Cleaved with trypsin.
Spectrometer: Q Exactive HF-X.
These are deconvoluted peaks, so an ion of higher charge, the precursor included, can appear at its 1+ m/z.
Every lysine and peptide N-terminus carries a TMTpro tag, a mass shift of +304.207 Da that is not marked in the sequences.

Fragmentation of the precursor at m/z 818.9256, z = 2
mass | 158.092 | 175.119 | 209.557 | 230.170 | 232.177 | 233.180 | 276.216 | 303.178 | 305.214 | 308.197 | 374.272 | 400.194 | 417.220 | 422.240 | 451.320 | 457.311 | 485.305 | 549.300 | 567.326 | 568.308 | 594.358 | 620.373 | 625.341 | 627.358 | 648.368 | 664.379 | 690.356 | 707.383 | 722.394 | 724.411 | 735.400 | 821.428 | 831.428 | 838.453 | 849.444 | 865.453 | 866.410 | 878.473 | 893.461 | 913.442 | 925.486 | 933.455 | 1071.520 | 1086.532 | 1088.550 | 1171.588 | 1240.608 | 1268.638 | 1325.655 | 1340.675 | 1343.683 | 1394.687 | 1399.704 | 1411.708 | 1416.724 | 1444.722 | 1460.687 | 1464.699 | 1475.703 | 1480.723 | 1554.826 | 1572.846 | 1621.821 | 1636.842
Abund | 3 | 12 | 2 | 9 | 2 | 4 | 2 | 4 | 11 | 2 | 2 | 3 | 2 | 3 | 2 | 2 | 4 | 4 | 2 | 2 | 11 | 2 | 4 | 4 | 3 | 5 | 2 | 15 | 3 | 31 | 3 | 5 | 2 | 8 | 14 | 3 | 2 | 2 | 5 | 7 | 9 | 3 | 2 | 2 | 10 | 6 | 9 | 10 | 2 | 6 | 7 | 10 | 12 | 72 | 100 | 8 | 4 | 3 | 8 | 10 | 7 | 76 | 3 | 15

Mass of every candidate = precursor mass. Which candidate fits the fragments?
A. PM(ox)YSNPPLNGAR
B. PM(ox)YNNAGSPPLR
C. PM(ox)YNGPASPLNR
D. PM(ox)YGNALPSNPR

Candidate A. The matched b and y ions number 10 for A, 4 for B, 4 for C and 4 for D.

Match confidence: 0.90
Other contenders: P(ox)MYSNPPLNGAR, probability 0.10
Fragment ions, taking the likeliest candidate:
mz,ion
158.092,y1-NH3
175.119,y1
303.178,y3
305.214,cleaved tag
308.197,PPL internal
374.272,a1
400.194,y4-NH3
417.220,y4
422.240,NPPL internal
485.305,b2-CH4SO
549.300,b2
627.358,y6
648.368,b3-CH4SO
707.383,y7-NH3
724.411,y7
735.400,b4-CH4SO
821.428,y8-NH3
838.453,y8
849.444,b5-CH4SO
913.442,b5
925.486,y9
1071.520,y10-NH3
1088.550,y10
1171.588,y11-CH4SO
1444.722,b11-H2O
1636.842,parent